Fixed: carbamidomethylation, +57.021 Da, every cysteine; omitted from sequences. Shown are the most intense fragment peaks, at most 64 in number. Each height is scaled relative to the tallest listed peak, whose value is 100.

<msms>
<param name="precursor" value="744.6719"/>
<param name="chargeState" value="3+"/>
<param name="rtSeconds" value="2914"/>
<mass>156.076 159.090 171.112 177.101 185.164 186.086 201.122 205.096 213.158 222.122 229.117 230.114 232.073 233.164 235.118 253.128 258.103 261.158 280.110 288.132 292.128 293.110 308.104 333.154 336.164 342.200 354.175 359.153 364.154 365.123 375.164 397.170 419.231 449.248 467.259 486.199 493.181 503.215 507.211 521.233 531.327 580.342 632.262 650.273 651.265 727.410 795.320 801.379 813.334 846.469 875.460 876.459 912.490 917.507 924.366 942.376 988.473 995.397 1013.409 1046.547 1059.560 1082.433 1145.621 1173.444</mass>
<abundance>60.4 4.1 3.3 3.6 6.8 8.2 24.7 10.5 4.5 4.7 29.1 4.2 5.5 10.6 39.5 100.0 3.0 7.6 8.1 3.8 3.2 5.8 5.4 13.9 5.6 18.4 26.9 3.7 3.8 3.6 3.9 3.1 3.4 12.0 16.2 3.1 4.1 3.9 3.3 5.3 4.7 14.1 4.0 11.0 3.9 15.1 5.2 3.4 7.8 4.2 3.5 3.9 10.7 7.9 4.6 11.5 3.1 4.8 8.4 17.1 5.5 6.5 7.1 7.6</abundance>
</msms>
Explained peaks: 156.076 y1; 253.128 y2; 354.175 y3; 467.259 y4; 580.342 y5; 727.410 y6; 912.490 y8; 1059.560 y9; 205.096 b2; 292.128 b3; 521.233 b5; 650.273 b6; 813.334 b7; 942.376 b8; 1013.409 b9; 1173.444 b10; 235.118 y2-H2O; 336.164 y3-H2O; 449.248 y4-H2O; 419.231 y7-H2O^2; 375.164 b4-H2O; 632.262 b6-H2O; 795.320 b7-H2O; 924.366 b8-H2O; 995.397 b9-H2O; 177.101 a2; 186.086 internal GQ; 230.114 internal TQ; 232.073 internal AC; 233.164 internal FI-CO; 261.158 internal FI; 280.110 internal CF-CO; 293.110 internal EY; 308.104 internal CF; 333.154 internal FGQ; 359.153 internal TQE; 365.123 internal CFG; 493.181 internal CFGQ
Proposed peptides: {"FGSTQEYEACFGQFILTPH": "99%"}
Modifications: only the fixed ones | Molecular formula: C102H142N24O31S | Precursor error: -2.5 ppm | Matched intensity: 72% | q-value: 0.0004 | Protein match: Multifunctional protein CAD (CAD, P27708) | Location: 2152-2170 | Neutral mass: 2230.994 Da | Termini: one end was not made by the enzyme | Order not shown by the fragments: F1-G2, T4-Q5, G12-Q13

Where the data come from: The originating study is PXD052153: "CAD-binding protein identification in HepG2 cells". Sample from Homo sapiens. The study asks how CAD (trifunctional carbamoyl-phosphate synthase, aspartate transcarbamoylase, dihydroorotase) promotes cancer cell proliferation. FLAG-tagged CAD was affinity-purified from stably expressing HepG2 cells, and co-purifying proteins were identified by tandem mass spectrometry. Anti-FLAG M2 agarose pull-down of FLAG-CAD from HepG2 cells, washed in ammonium bicarbonate, on-bead DTT/IAA reduction-alkylation and trypsin digestion, C18 cleanup; LC-MS/MS on Q Exactive. Proteolysis was carried out with trypsin. The mass spectrometer used was Q Exactive, with HCD as the fragmentation method.